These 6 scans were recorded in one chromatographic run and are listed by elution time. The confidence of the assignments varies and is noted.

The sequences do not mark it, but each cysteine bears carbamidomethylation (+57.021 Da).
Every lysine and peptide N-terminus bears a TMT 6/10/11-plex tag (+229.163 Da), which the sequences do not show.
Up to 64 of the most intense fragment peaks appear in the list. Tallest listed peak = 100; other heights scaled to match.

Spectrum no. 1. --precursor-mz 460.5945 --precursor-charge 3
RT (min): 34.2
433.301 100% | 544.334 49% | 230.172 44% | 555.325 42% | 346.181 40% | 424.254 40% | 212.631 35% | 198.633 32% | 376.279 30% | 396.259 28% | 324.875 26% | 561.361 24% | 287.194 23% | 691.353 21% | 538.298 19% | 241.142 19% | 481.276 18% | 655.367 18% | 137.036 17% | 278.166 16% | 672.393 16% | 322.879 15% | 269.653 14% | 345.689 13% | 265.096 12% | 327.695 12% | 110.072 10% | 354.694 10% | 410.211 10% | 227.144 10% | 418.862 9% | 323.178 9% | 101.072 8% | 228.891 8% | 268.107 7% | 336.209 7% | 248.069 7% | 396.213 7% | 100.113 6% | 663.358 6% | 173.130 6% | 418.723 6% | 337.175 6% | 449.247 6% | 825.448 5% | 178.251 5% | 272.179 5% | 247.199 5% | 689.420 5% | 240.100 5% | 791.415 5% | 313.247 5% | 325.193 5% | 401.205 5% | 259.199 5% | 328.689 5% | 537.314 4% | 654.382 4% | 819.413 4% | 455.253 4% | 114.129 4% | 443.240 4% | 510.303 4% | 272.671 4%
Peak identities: 376.28 -> y1 +K, 433.30 -> y2 +G, 561.36 -> y3 +Q, 689.42 -> y4 +Q, 287.19 -> b1 +G, 424.25 -> b2 +H, 212.63 -> b2++, 481.28 -> b3 +G, 241.14 -> b3++, 538.30 -> b4 +G, 269.65 -> b4++, 691.35 -> b5 +H(+15.99), 346.18 -> b5++, 819.41 -> b6 +Q, 410.21 -> b6++, 544.33 -> y3-NH3, 272.67 -> y3-NH3++, 672.39 -> y4-NH3, 825.45 -> y5-NH3, 337.18 -> b5-H2O++, 401.21 -> b6-H2O++, 259.20 -> a1, 396.26 -> a2, 510.30 -> a4, 663.36 -> a5, 791.42 -> a6, 268.11 -> int. GGH(+15.99), 101.07 -> imm(Q), 110.07 -> imm(H), 230.17 -> cleaved tag
Rank 1: GHGGH(+15.99)QQGK, probability 0.90
Modifications: oxidation on H5
Matched intensity: 63%

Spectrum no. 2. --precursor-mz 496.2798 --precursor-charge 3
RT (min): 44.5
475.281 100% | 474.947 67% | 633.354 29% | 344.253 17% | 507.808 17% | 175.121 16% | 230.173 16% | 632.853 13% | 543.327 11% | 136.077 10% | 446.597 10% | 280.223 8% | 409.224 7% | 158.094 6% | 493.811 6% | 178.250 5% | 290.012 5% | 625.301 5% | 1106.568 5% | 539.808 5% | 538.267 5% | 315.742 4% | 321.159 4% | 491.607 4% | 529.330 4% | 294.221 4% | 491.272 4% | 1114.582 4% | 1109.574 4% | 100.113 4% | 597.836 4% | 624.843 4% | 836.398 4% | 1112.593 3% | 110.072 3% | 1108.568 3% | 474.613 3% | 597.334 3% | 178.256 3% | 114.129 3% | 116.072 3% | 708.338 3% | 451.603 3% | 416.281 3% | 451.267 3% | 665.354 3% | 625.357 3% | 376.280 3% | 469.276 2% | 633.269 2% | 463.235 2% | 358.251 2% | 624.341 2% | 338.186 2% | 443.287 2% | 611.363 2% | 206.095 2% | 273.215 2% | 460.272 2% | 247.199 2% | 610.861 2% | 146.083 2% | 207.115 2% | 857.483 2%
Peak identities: 175.12 -> y1 +R, 338.19 -> y2 +Y, 409.22 -> y3 +A, 538.27 -> y4 +E, 625.30 -> y5 +S, 294.22 -> b1++ +K, 358.25 -> b2++ +Q, 475.28 -> b4++ +M(+15.99)S, 539.81 -> b5++ +E, 158.09 -> y1-NH3, 321.16 -> y2-NH3, 708.34 -> y6-CH4SO, 836.40 -> y7-CH4SO, 474.95 -> parent-CH4SO+++, 136.08 -> imm(Y), 230.17 -> cleaved tag
Rank 1: KQM(+15.99)SEAYR, probability 0.99
Modifications: oxidation on M3
Matched intensity: 53%

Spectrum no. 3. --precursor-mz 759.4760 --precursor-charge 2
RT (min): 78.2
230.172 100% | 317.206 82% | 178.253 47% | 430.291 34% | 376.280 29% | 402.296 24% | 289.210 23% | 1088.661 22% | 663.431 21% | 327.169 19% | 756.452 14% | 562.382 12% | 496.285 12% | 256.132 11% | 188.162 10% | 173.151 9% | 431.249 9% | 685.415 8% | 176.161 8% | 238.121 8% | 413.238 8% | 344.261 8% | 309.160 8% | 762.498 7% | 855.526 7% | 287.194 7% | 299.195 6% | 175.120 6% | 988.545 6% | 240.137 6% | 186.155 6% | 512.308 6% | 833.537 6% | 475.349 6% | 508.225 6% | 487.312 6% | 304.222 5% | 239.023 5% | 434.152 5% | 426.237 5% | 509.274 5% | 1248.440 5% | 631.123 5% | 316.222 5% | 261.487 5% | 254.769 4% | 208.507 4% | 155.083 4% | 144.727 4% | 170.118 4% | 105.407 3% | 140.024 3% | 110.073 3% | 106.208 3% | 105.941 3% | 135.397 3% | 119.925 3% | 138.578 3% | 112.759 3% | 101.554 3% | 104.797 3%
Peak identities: 376.28 -> y1 +K, 475.35 -> y2 +V, 562.38 -> y3 +S, 663.43 -> y4 +T, 762.50 -> y5 +V, 833.54 -> y6 +A, 1088.66 -> y9 +PGT, 317.21 -> b1 +S, 430.29 -> b2 +L, 685.42 -> b5 +PGT, 756.45 -> b6 +A, 855.53 -> b7 +V, 289.21 -> a1, 402.30 -> a2, 155.08 -> int. PG, 238.12 -> int. PGT-H2O, 256.13 -> int. PGT, 327.17 -> int. PGTA, 426.24 -> int. PGTAV, 230.17 -> cleaved tag
Rank 1: SLPGTAVTSVK, probability 0.99
Modifications: only the fixed ones
Matched intensity: 63%

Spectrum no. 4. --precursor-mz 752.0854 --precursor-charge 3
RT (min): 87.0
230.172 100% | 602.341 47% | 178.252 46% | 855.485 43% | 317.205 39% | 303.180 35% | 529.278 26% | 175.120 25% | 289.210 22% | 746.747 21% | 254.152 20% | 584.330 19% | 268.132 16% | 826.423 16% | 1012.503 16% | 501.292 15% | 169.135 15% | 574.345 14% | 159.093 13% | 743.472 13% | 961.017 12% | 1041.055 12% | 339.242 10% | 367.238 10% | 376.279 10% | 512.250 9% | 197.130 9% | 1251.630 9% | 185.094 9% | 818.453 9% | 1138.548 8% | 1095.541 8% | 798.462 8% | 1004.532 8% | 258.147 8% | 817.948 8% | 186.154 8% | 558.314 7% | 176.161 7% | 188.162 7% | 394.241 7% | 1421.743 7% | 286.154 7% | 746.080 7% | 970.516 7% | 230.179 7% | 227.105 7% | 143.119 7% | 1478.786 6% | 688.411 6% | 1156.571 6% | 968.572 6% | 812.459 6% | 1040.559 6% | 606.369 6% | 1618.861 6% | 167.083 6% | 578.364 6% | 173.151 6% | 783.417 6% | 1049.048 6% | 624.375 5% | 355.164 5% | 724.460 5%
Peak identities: 175.12 -> y1 +R, 303.18 -> y2 +Q, 529.28 -> y4 +PE, 317.21 -> b1 +S, 501.29 -> b3 +PS, 602.34 -> b4 +T, 798.46 -> b6 +PV, 855.49 -> b7 +G, 968.57 -> b8 +I, 1040.56 -> b17++, 286.15 -> y2-NH3, 512.25 -> y4-NH3, 826.42 -> y7-NH3, 1156.57 -> y9-NH3, 817.95 -> y14-H2O++, 961.02 -> y17-NH3++, 584.33 -> b4-H2O, 289.21 -> a1, 574.35 -> a4, 746.08 -> parent-H2O+++, 167.08 -> int. PS-H2O, 169.14 -> int. PV-CO, 185.09 -> int. PS, 197.13 -> int. PV, 227.11 -> int. PE, 254.15 -> int. PVG, 355.16 -> int. PEQ, 367.24 -> int. PVGI, 159.09 -> imm(W), 230.17 -> cleaved tag, 818.45 -> y14-H2O++ isotope, 1041.06 -> b17++ isotope
Rank 1: SPSTPVGIIQW(+15.99)GTRPEQR, probability 0.30

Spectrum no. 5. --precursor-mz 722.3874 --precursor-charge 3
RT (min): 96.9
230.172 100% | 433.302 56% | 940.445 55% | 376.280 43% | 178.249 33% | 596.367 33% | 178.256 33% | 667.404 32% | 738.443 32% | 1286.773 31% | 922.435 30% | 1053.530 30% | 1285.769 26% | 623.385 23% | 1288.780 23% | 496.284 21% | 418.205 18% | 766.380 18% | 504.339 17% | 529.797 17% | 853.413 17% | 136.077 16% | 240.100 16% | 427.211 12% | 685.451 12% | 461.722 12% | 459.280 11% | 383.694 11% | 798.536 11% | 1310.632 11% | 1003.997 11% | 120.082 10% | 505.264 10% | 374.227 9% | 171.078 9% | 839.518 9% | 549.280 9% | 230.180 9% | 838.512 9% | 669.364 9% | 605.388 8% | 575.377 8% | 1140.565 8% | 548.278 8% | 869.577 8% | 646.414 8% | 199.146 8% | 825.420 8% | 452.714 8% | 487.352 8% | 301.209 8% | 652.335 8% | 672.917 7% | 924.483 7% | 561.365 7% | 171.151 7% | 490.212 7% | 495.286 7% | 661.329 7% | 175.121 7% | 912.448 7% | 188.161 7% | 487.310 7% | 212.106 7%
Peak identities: 376.28 -> y1 +K, 433.30 -> y2 +G, 596.37 -> y3 +Y, 667.40 -> y4 +A, 738.44 -> y5 +A, 505.26 -> b2 +GW(+31.99), 652.34 -> b3 +F, 766.38 -> b4 +N, 853.41 -> b5 +S, 940.45 -> b6 +S, 1053.53 -> b7 +L, 1140.57 -> b8 +S, 922.44 -> b6-H2O, 1310.63 -> b10-H2O, 825.42 -> a5, 912.45 -> a6, 120.08 -> imm(F), 136.08 -> imm(Y), 230.17 -> cleaved tag
Rank 1: GW(+31.99)FNSSLSTSVAAYGK, probability 0.90
Modifications: dioxidation on W2
Matched intensity: 49%

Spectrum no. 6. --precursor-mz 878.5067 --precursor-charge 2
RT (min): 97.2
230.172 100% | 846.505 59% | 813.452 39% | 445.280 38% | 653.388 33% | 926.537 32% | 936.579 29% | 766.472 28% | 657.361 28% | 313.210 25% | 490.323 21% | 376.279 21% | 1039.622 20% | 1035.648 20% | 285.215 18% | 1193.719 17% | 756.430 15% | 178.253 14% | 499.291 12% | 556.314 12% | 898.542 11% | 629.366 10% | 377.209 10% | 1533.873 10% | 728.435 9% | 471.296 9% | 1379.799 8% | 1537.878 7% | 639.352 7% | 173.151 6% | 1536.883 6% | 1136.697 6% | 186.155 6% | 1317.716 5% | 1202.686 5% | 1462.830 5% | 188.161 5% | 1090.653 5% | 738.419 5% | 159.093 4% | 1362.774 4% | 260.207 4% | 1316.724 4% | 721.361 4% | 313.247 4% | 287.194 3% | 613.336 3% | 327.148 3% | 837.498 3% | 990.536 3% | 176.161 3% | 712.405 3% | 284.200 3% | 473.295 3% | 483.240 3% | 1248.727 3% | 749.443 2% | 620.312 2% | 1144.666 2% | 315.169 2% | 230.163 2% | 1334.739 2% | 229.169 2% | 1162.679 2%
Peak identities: 376.28 -> y1 +K, 490.32 -> y2 +N, 653.39 -> y3 +Y, 766.47 -> y4 +I, 936.58 -> y6 +GI, 1035.65 -> y7 +V, 1136.70 -> y8 +T, 1193.72 -> y9 +G, 1379.80 -> y10 +W, 377.21 -> b1 +M(+15.99), 620.31 -> b3 +WG, 721.36 -> b4 +T, 990.54 -> b7 +VGI, 473.30 -> y2-NH3, 749.44 -> y4-NH3, 1362.77 -> y10-NH3, 499.29 -> b2-CH4SO, 556.31 -> b3-CH4SO, 657.36 -> b4-CH4SO, 756.43 -> b5-CH4SO, 813.45 -> b6-CH4SO, 926.54 -> b7-CH4SO, 1039.62 -> b8-CH4SO, 1202.69 -> b9-CH4SO, 1316.72 -> b10-CH4SO, 846.51 -> parent-CH4SO++, 284.20 -> int. GII, 315.17 -> int. GTVG, 159.09 -> imm(W), 230.17 -> cleaved tag, 1317.72 -> b10-CH4SO isotope
Rank 1: M(+15.99)WGTVGIIYNK, probability 0.99
Modifications: oxidation on M1
Matched intensity: 70%

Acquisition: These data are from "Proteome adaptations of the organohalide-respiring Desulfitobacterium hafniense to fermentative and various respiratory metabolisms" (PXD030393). The sample derives from Desulfitobacterium hafniense DCB-2. Experimental condition: strain: DCB-2; material: cells; extract: OFF-Gel peptide fraction; fraction: 12. Proteins were subjected to digestion with trypsin. Measured on Orbitrap Fusion Lumos (HCD).